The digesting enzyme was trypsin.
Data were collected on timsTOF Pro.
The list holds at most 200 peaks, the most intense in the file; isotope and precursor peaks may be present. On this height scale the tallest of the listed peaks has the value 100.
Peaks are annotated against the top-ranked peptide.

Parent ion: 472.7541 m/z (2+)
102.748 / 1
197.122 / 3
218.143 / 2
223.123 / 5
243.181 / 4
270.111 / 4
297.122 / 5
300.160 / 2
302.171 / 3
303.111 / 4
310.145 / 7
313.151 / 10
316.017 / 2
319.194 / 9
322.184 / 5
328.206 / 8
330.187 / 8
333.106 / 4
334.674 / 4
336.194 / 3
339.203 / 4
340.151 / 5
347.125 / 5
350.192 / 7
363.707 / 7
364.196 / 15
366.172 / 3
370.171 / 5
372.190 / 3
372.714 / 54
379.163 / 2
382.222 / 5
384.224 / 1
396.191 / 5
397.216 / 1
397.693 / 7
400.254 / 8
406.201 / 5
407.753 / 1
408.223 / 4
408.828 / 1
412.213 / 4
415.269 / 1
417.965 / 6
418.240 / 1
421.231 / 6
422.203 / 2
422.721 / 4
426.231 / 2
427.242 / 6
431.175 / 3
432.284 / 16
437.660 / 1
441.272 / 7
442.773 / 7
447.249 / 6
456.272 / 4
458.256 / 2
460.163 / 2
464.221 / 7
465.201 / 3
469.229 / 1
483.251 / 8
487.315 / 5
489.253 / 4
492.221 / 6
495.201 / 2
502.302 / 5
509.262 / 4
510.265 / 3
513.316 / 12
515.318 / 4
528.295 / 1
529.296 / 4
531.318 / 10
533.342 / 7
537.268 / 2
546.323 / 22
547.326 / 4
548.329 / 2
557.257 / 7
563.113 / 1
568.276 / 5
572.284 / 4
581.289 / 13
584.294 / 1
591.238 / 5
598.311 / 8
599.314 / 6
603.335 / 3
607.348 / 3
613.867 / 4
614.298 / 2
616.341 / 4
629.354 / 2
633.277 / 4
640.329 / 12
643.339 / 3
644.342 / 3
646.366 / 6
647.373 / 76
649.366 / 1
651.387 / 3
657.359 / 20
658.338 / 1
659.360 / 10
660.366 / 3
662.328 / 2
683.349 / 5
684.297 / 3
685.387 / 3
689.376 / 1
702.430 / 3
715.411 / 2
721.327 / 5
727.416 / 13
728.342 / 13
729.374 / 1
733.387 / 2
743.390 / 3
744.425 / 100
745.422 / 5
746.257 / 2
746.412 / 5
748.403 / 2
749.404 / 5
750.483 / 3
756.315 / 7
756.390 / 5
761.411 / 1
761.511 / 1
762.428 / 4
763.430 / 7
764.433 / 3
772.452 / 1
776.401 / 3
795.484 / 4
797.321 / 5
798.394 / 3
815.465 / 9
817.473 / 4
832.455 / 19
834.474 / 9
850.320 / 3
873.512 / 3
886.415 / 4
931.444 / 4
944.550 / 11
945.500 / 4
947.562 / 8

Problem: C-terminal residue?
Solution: K (lysine).

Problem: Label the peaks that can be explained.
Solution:
744.425: y7
647.373: y6
372.714: y7^2
546.323: y5
432.284: y4
364.196: y7-NH3^2
313.151: internal-PTN
319.194: y3
815.465: y8
363.707: y7-H2O^2
745.422: y7 isotope
547.326: y5 isotope
529.296: y5-NH3
798.394: b8
302.171: y3-NH3
548.329: y5 2nd isotope
426.231: internal-PTNI
629.354: y6-H2O

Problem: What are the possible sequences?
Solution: EAPTNITAK
Posterior probability: 99%

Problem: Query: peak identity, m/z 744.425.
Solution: m/z 744.425 corresponds to y7, i.e. the last 7 residues (PTNITAK), charge 1+.

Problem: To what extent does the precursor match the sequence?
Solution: Compared with the calculated m/z (472.7560), the error amounts to -4.0 ppm.